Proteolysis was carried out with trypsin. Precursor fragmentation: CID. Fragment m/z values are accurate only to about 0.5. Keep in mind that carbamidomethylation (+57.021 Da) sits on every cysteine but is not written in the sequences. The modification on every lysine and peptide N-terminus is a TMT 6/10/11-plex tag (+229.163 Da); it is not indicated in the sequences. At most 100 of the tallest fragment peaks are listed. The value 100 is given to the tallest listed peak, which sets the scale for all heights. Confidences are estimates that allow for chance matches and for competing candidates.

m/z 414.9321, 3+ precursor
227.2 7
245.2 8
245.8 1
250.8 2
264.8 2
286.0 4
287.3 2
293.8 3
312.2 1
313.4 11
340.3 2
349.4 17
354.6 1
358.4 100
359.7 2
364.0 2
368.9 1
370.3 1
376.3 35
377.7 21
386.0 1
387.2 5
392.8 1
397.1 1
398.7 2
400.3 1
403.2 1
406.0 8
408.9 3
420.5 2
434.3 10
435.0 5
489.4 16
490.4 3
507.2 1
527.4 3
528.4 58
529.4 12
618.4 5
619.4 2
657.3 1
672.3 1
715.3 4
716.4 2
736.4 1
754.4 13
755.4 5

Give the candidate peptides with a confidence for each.
1. GQIPEIK 95%

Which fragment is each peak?
245.2 y2 2+; 313.4 b4 2+; 349.4 y4-H2O 2+; 358.4 y4 2+; 376.3 y1; 377.7 b5 2+; 387.2 a2; 434.3 b6 2+; 489.4 y2; 490.4 y2 isotope; 528.4 b3; 529.4 b3 isotope; 618.4 y3; 619.4 y3 isotope; 715.3 y4; 716.4 y4 isotope; 754.4 b5; 755.4 b5 isotope

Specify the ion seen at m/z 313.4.
m/z 313.4 is b4 2+: the first 4 residues (GQIP), charge 2+.

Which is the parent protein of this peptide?
Prefoldin subunit 3 (VBP1, P61758), residues 76 to 82.